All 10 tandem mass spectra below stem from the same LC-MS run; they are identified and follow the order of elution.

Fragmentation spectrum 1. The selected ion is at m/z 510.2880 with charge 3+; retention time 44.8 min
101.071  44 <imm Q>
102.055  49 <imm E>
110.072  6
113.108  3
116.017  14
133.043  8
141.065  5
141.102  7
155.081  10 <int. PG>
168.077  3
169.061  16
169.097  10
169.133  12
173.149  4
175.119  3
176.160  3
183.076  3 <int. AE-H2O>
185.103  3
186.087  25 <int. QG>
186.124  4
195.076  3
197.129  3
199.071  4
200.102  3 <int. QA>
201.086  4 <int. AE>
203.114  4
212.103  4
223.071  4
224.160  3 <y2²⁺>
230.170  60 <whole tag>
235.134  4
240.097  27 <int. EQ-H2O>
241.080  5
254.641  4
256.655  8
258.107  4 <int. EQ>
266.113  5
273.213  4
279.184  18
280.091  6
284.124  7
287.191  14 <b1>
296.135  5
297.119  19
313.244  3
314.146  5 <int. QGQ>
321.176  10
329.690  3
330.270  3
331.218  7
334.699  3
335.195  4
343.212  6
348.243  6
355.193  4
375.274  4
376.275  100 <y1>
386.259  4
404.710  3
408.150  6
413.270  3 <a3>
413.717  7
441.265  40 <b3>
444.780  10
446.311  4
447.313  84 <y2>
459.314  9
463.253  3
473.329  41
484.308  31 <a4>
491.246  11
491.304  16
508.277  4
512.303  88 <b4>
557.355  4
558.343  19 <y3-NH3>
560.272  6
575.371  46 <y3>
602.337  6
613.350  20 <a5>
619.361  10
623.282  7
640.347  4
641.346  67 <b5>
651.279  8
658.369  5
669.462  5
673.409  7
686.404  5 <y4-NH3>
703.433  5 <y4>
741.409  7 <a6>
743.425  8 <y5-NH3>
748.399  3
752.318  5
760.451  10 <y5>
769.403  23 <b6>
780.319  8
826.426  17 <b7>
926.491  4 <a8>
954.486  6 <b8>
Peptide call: (tmt)-GPGAEQGQQAK(tmt)
Probability: 99%
Probable co-eluting peptide: (tmt)-TC(cam)C(cam)EEQDK(tmt) (3+, m/z 509.91): b2 491.246, y2 491.304, y3 619.361, b3 651.279, y4 748.399, b4 780.319

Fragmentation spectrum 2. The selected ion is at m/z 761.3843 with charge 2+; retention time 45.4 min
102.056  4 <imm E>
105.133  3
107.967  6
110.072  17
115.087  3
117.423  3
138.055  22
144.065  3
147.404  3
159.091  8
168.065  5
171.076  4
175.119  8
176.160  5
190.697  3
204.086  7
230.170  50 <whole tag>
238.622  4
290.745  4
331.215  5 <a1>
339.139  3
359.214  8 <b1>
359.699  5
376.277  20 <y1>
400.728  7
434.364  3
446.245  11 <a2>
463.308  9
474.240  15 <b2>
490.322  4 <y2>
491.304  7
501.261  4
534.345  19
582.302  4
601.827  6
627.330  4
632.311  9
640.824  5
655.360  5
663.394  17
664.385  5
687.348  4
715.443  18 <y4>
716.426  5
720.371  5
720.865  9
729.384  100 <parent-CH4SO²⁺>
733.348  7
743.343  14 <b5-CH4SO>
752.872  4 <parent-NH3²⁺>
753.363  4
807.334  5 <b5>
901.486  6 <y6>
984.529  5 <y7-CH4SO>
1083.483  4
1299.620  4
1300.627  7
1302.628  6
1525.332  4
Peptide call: (tmt)-EDM(ox)GEPQNK(tmt)
Probability: 99%

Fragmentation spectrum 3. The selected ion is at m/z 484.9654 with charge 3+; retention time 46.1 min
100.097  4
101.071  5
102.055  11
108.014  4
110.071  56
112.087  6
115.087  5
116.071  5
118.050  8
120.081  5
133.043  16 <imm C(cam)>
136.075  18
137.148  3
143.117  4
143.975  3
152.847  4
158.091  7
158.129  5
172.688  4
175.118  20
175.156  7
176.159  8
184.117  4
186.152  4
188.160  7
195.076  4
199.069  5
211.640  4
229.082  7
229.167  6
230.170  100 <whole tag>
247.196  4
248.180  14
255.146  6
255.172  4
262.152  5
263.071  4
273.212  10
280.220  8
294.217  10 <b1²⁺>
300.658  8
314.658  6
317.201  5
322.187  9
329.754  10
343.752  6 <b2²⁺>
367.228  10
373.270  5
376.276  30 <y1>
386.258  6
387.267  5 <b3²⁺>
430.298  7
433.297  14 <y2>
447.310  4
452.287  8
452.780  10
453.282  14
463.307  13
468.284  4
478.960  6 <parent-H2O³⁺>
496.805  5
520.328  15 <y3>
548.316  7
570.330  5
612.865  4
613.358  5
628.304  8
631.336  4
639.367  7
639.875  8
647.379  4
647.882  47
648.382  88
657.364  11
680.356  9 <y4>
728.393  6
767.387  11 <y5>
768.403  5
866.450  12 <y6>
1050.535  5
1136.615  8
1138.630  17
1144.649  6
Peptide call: (tmt)-K(tmt)VSC(cam)SGK(tmt)
Probability: 90%

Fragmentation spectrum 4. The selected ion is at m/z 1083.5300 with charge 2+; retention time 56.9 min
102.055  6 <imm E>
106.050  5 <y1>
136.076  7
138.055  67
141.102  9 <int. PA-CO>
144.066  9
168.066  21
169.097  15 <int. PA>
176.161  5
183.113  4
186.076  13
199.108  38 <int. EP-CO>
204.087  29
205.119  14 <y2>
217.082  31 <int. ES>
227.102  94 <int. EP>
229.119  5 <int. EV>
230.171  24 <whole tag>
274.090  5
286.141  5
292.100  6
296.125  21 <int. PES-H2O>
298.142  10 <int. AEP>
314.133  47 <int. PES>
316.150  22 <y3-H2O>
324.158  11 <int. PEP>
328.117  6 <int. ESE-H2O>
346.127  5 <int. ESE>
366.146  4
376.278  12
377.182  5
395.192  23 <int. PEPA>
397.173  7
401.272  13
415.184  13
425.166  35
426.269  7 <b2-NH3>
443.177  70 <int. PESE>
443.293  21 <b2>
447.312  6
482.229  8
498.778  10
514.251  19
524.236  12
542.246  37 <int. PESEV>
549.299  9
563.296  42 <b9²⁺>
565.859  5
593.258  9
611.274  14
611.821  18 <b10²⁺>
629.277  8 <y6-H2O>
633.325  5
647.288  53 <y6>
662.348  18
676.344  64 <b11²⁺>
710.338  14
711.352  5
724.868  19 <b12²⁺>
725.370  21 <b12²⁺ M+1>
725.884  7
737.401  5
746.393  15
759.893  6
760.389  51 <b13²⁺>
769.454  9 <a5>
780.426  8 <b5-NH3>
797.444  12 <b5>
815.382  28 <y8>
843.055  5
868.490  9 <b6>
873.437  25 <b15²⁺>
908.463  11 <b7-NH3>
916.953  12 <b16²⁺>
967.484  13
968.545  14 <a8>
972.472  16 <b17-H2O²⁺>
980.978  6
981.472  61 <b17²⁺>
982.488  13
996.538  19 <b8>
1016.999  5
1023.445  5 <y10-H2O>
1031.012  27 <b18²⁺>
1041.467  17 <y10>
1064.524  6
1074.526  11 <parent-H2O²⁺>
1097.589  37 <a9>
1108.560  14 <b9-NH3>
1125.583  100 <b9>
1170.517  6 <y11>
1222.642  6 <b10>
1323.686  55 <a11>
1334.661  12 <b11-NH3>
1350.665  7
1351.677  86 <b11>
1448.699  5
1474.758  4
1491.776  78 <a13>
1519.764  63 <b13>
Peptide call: (tmt)-GRPQEAGAEPEPAPESEVS
Probability: 99%

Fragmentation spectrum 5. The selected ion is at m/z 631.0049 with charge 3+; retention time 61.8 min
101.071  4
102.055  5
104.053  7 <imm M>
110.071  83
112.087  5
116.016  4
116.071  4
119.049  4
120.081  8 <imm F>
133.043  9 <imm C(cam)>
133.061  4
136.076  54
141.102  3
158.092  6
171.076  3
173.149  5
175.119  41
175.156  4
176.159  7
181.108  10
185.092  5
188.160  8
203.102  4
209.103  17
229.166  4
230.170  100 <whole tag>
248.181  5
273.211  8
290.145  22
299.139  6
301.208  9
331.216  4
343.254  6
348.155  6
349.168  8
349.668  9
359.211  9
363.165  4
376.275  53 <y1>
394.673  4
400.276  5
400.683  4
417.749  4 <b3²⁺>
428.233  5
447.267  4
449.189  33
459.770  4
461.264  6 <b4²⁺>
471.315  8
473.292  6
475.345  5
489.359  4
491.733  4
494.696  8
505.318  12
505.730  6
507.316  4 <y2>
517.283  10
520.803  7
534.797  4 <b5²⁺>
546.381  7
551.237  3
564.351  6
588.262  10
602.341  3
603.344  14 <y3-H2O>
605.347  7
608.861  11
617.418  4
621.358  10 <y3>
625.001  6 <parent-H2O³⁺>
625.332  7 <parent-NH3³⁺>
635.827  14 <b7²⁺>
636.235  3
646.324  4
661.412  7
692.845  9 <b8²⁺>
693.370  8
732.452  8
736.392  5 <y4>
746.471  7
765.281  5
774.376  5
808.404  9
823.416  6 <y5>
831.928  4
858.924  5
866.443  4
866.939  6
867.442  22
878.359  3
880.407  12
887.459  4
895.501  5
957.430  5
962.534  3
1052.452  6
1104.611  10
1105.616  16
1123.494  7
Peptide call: (tmt)-K(tmt)C(cam)SSFSDNMK(tmt)
Probability: 90%
Probable co-eluting peptide: (tmt)-ATDEQLK(tmt) (2+, m/z 631.87): y2 489.359, b3 517.283, y3 617.418, b4 646.324, y6 962.534

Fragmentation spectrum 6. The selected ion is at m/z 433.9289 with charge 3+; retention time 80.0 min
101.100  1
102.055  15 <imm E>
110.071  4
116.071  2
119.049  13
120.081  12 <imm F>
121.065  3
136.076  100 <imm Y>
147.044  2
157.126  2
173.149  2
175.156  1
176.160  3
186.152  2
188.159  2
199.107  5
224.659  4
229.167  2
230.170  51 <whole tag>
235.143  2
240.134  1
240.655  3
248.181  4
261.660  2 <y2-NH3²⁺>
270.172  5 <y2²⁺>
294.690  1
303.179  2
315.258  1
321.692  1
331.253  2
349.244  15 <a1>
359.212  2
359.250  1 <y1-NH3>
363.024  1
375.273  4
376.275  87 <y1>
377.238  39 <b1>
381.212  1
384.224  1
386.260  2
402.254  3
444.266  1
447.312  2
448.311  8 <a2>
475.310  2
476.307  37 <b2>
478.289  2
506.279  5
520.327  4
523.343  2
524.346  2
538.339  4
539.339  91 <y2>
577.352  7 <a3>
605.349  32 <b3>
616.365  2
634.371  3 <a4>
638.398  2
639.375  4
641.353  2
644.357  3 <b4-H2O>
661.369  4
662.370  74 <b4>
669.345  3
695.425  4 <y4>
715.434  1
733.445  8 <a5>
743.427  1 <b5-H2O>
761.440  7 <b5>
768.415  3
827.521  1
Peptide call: (tmt)-FVEGVYK(tmt)
Probability: 99%

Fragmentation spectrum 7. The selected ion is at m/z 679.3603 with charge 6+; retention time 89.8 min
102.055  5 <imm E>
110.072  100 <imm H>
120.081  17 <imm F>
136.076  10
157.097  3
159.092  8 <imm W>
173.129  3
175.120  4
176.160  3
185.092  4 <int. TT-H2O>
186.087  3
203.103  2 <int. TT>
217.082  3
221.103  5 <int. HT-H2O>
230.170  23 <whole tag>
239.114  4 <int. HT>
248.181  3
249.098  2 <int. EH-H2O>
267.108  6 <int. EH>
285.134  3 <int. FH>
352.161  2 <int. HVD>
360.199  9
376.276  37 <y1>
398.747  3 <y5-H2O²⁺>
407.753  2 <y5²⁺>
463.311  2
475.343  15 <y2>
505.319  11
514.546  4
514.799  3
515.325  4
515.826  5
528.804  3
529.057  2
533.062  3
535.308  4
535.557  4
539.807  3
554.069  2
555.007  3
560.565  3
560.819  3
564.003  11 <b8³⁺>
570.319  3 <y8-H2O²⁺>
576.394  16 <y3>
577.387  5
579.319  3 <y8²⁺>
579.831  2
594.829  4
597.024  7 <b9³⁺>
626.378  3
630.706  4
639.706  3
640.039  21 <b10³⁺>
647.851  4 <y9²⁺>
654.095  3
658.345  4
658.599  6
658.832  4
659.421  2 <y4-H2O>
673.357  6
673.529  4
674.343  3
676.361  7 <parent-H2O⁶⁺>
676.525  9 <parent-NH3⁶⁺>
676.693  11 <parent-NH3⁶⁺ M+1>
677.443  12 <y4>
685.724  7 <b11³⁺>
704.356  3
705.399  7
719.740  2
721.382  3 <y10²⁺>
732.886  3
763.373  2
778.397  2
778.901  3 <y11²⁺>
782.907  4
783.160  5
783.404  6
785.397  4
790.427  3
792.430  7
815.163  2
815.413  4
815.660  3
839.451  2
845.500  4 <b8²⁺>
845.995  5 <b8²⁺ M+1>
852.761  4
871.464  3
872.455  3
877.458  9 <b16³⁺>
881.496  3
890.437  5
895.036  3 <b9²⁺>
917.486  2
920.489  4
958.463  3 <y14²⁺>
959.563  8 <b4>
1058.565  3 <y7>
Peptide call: (tmt)-GK(tmt)WEK(tmt)PFEVEHTTEEDFHVDEHTTVK(tmt)
Probability: 99%

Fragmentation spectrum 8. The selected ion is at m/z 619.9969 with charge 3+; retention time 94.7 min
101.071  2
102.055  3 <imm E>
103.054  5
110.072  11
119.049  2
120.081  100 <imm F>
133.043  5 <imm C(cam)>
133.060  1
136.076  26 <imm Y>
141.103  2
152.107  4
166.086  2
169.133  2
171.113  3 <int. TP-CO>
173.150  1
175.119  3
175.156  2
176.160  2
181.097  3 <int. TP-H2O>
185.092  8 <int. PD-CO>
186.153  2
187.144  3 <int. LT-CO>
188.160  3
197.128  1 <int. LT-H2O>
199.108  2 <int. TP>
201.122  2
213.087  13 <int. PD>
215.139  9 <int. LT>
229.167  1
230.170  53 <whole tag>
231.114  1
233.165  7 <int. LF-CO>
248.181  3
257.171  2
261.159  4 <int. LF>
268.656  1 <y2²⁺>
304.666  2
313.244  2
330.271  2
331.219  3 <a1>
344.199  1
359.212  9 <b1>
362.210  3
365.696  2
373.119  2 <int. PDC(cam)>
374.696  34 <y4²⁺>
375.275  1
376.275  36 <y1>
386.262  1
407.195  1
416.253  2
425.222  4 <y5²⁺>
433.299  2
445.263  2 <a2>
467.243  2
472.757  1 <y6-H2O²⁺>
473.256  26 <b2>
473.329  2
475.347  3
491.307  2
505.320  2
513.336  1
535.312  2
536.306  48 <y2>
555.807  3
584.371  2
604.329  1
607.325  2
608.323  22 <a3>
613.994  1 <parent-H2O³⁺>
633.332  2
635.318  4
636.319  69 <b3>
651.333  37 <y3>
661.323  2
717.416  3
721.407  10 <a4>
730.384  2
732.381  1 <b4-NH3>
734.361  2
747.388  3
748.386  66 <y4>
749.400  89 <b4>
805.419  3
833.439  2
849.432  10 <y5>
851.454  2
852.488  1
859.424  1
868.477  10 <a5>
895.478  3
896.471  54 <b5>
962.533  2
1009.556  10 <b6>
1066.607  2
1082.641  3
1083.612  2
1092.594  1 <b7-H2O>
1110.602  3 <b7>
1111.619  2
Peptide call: (tmt)-ENYLFLTPDC(cam)K(tmt)
Probability: 99%

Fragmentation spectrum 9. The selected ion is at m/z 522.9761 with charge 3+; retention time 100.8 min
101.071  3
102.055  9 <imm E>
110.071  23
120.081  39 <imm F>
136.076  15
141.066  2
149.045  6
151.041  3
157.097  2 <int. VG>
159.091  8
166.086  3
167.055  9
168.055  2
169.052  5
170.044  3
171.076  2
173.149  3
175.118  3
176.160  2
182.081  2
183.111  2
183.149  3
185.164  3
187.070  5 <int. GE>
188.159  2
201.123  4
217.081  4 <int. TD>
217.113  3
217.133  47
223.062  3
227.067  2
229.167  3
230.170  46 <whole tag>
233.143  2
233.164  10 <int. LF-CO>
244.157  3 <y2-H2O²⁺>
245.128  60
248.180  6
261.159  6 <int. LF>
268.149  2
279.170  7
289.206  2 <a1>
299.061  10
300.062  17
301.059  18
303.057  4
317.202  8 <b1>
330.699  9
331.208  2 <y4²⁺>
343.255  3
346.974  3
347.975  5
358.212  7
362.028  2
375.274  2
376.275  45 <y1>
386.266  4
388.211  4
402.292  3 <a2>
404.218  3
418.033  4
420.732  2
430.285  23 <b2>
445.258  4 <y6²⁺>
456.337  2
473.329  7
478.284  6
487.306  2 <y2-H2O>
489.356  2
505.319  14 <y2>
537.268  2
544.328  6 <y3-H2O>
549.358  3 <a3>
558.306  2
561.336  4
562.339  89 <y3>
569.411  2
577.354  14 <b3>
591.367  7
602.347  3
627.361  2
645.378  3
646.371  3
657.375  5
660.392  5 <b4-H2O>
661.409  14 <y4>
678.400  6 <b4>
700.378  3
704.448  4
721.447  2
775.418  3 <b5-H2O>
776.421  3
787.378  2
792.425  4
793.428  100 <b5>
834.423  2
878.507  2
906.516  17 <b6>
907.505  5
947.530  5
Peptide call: (tmt)-SLFTDLVGEK(tmt)
Probability: 99%

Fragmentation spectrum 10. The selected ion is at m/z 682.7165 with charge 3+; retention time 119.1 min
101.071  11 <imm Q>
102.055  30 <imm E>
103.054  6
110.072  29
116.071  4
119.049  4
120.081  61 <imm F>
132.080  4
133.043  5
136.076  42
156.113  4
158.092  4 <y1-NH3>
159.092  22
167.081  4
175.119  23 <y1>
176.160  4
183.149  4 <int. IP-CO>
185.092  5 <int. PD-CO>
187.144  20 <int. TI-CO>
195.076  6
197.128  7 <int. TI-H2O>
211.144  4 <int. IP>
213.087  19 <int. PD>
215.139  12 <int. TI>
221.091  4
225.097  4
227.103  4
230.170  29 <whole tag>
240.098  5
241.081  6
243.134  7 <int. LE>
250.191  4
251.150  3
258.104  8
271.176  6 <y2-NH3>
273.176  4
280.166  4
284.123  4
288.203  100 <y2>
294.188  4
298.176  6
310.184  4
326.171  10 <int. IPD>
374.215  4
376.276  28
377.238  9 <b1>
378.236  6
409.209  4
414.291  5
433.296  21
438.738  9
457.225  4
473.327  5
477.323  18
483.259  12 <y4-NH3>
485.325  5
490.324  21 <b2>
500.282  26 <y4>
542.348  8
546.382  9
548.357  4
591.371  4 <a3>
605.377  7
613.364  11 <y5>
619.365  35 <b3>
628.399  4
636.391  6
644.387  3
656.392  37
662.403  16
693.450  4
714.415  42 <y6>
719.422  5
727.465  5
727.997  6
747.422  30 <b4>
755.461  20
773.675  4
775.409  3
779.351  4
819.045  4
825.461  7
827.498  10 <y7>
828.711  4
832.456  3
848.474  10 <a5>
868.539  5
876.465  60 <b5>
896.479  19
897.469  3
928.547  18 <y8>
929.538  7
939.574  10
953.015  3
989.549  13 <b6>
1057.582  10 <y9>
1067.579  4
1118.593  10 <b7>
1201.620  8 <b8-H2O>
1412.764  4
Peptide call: (tmt)-FLEQELETITIPDLR
Probability: 99%
Probable co-eluting peptide: (tmt)-ALAGNVIAWAESHIEIYGGATK(tmt) (4+, m/z 683.13): y1 376.276, b2 414.291, y2 477.323, b3 485.325, b4 542.348, y3 548.357, y4 605.377, b5 656.392, y5 662.403, b6 755.461, y6 825.461, b7 868.539, b12 1412.764

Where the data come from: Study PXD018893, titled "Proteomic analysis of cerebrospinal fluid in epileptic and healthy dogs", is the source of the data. The analysed material came from Canis lupus familiaris. Sample details: material: cerebrospinal fluid. Digestion enzyme: trypsin. Data acquired on Q Exactive Plus.